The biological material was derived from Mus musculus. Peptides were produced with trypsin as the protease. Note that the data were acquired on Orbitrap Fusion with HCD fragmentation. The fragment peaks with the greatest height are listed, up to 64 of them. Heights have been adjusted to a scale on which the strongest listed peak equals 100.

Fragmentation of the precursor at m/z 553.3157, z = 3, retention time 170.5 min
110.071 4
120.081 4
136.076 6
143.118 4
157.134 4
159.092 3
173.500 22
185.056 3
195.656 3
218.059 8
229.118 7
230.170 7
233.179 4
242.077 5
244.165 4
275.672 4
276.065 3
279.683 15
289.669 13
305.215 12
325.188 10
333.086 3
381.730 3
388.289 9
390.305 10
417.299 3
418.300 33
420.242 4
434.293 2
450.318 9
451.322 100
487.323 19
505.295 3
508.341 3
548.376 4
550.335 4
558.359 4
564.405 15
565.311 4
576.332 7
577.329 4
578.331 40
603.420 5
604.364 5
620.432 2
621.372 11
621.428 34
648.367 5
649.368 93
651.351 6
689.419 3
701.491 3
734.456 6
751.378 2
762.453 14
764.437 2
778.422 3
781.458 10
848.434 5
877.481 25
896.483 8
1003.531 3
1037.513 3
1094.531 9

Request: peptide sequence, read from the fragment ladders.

The precursor ion at m/z 553.3157 carries charge 3+, so its neutral mass is 1656.925 Da.

y ladder from the C-terminus, baseline water + proton = 19.018:
y1 451.322: +432.304 = K(+304.21)
y2 564.405: +113.083 = L/I
y3 621.428: +57.023 = G
y4 781.458: +160.030 = C(+57.02)
y5 896.483: +115.025 = D
The last y ion falls 761.45 short of MH+, which corresponds to unidentified residues

For the b series, read from the N-terminus and start from a proton (1.007):
b1 418.300: +417.293 = L/I with the terminal +304.21
b2 578.331: +160.031 = C(+57.02)
b3 649.368: +71.037 = A
b4 762.453: +113.085 = L/I
b5 877.481: +115.028 = D
b6 1037.513: +160.032 = C(+57.02)
b7 1094.531: +57.018 = G
Last b ion to whole peptide (MH+, less water): 545.39 = a gap that could be K(+304.21) + L/I

Result: (tmtpro)-IC(cam)ALDC(cam)GLK(tmtpro), 1656.919 Da (calculated). These steps cannot tell L from I.

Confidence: high, 99%
What each peak is:
218.059: int. C(cam)G
229.118: int. LD
276.065: int. DC(cam)
305.215: tag ion
333.086: int. DC(cam)G
390.305: a(1)
418.300: b(1)
434.293: y(1)-NH3
451.322: y(1)
550.335: a(2)
564.405: y(2)
578.331: b(2)
603.420: y(3)-H2O
621.372: a(3)
621.428: y(3)
649.368: b(3)
734.456: a(4)
762.453: b(4)
764.437: y(4)-NH3
781.458: y(4)
877.481: b(5)
896.483: y(5)
1037.513: b(6)
1094.531: b(7)